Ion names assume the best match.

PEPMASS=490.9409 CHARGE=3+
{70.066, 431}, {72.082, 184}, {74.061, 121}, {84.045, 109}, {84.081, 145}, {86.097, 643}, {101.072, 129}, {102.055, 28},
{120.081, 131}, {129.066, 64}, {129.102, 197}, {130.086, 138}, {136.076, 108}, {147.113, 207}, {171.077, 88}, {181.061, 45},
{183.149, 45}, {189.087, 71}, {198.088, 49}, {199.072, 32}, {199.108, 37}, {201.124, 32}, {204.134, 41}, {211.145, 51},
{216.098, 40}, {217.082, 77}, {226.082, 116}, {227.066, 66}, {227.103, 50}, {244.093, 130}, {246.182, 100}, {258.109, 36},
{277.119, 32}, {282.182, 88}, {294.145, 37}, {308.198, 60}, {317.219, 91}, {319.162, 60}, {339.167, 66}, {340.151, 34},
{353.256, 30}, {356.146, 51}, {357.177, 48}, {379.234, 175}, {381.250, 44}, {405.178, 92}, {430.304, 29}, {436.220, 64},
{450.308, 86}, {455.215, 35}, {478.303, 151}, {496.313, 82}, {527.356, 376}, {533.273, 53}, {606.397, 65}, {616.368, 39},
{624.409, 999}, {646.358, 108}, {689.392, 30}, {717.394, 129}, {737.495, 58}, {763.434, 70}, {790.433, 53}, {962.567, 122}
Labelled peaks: [(70.07, "imm. P"), (72.08, "imm. V"), (74.06, "y1++"), (84.05, "imm. E-H2O"), (84.08, "imm. K-NH3"), (86.10, "imm. L/I"), (102.06, "imm. E"), (129.10, "y1-H2O"), (130.09, "y1-NH3"), (147.11, "y1"), (183.15, "a2"), (204.13, "y2"), (211.15, "b2"), (319.16, "y3"), (356.15, "internal PEE"), (455.22, "internal PEEV"), (790.43, "y7")]
Peptide candidates:
- IPEEVLTEIKDGK (99%)
Calculated monoisotopic mass: 1469.7977 Da
Precursor error: +2.1 ppm
Intensity explained: 35%
Backbone bonds with an ion: 5 of 12
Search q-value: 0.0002
Precursor neutral mass: 1469.801 Da
Order not shown by the fragments: I1-P2, E3-L6, T7-K10
Further peaks fit a co-eluting peptide: QDLPPLAVK (2+, m/z 490.79): b2 244.09, y2 246.18, y3 317.22, b3 357.18, y4 430.30, y5 527.36, y6 624.41, y7 737.50

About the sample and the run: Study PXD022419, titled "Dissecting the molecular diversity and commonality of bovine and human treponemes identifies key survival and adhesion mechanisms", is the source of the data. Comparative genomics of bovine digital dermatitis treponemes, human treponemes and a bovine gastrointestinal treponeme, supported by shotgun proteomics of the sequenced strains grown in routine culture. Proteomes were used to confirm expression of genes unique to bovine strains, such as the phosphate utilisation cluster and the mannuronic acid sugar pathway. Sample details: organism: Treponema phagedenis; material: cell pellet. Digest: trypsin. The instrument was Q Exactive.